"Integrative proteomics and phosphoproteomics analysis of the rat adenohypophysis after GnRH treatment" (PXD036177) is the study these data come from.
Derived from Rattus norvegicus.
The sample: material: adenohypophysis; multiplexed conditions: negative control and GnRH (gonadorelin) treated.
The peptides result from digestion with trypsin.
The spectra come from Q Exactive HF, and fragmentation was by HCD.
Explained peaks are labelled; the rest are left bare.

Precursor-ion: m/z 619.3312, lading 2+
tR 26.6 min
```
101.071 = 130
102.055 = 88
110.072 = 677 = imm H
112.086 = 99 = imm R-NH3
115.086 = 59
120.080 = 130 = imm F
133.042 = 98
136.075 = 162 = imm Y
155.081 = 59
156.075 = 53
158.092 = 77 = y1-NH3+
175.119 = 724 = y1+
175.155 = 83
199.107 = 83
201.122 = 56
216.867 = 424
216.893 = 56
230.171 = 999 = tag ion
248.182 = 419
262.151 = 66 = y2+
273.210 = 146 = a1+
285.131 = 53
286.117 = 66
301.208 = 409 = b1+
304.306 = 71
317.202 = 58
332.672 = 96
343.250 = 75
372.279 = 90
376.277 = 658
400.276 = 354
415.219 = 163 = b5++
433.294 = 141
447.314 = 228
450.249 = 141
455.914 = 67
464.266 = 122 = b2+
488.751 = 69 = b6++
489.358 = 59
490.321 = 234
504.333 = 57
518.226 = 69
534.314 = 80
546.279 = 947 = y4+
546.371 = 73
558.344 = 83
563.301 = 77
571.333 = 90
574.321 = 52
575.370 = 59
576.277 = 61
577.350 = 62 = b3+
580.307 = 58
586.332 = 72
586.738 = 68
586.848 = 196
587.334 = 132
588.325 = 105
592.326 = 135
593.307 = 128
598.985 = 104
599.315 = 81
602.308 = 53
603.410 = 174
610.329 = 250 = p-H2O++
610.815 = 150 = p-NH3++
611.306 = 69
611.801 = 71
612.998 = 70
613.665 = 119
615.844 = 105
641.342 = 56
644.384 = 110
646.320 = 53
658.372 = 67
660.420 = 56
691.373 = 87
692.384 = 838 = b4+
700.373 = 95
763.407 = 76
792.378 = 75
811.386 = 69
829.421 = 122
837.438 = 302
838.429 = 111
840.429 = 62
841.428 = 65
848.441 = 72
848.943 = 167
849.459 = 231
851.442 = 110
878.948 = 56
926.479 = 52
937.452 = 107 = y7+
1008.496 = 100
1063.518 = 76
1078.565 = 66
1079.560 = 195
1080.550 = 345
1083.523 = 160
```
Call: (tmt)-AYLDHFSR [0.99]
PTMs: a TMT 6/10/11-plex tag on the N-terminus | Formula: C54[13C]4H85N14[15N]O15 | Theoretical neutral mass: 1236.6454 Da | Error: +2.0 ppm | Bonds covered: 7 of 7 | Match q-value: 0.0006 | Source protein: Inactive hydroxysteroid dehydrogenase-like protein 1 (Hsdl1, Q4V8B7) | Protein's organism: Rattus norvegicus | Observed mass: 1236.648 Da | Order taken from the database: none